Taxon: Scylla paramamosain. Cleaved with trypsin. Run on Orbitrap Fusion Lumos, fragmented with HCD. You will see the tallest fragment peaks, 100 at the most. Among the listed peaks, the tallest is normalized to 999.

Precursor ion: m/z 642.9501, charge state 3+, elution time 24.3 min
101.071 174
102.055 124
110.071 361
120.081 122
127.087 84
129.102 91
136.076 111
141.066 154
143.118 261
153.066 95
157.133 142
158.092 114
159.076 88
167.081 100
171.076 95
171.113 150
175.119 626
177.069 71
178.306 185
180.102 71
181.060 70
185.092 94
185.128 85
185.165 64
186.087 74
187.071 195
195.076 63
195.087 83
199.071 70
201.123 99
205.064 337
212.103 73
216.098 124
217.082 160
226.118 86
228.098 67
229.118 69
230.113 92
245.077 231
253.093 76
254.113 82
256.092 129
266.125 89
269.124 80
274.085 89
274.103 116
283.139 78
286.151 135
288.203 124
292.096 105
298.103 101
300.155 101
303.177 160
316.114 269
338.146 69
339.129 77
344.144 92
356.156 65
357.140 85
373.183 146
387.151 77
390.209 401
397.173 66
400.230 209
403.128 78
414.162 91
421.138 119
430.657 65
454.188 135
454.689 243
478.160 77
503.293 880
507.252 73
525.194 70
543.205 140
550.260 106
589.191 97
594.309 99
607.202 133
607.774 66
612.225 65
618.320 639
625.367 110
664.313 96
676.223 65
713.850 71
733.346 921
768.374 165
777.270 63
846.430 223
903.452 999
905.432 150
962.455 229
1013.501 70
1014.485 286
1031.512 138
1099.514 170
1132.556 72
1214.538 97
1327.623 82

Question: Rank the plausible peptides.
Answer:
1) M(ox)GSEGESTTQGLDDLSQR - 99%

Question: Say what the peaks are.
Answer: 101.071 immonium Q, 102.055 immonium E, 141.066 b2-CH4SO, 143.118 int. GL-CO, 158.092 y1-NH3, 159.076 int. EG-CO, 171.113 int. GL, 175.119 y1, 177.069 a2, 186.087 int. QG, 187.071 int. EG, 199.071 int. SE-H2O, 201.123 int. LS, 205.064 b2, 212.103 int. TQ-H2O, 216.098 int. SQ, 217.082 int. SE, 228.098 b3-CH4SO, 229.118 int. LD, 230.113 int. TQ, 256.092 int. GSE-H2O, 274.085 b3-H2O, 274.103 int. GSE, 286.151 y2-NH3, 292.096 b3, 298.103 int. EGE-H2O, 303.177 y2, 316.114 int. EGE, 344.144 int. LDD, 357.140 b4-CH4SO, 373.183 y3-NH3, 390.209 y3, 403.128 b4-H2O, 414.162 b5-CH4SO, 421.138 b4, 478.160 b5, 503.293 y4, 507.252 y9-H2O(2+), 543.205 b6-CH4SO, 589.191 b6-H2O, 607.202 b6, 618.320 y5, 676.223 b7-H2O, 733.346 y6, 777.270 b8-H2O, 846.430 y7, 903.452 y8, 1013.501 y9-H2O, 1014.485 y9-NH3, 1031.512 y9, 1132.556 y10

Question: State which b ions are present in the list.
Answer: b2, b3, b4, b5 and b6.

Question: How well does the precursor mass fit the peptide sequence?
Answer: The theoretical value, m/z 642.9497, yields a relative error of +0.6 ppm.

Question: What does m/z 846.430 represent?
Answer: At m/z 846.430: y7, corresponding to the last 7 residues (LDDLSQR), charge 1+.